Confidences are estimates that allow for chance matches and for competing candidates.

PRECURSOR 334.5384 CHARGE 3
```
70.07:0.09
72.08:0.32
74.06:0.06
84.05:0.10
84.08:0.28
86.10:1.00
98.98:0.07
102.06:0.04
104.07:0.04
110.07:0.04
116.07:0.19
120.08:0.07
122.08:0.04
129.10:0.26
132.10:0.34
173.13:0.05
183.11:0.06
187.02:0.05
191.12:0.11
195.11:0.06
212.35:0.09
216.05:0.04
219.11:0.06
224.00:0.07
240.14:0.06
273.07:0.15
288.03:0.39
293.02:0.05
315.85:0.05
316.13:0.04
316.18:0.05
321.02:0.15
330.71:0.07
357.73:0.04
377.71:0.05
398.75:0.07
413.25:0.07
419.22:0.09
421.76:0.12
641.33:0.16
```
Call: KESGKLQVL (confidence 60%)
Precursor neutral mass: 1000.593 Da
Assignments: 86.10 (immonium L/I), 132.10 (y1), 72.08 (immonium V), 84.08 (immonium K-NH3), 84.05 (immonium E-H2O), 240.14 (b2-H2O), 377.71 (b7-NH3++), 102.06 (immonium E)

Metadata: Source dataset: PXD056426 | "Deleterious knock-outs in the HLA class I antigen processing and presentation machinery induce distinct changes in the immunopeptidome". The sample analysed here came from Homo sapiens. The sample: strain: HAP1; material: cultured cells; extract: HLA class I immunopeptides (W6/32 immunoprecipitation). These peptides were analyzed without prior protease digestion. MS/MS on Q Exactive HF, fragmentation by HCD.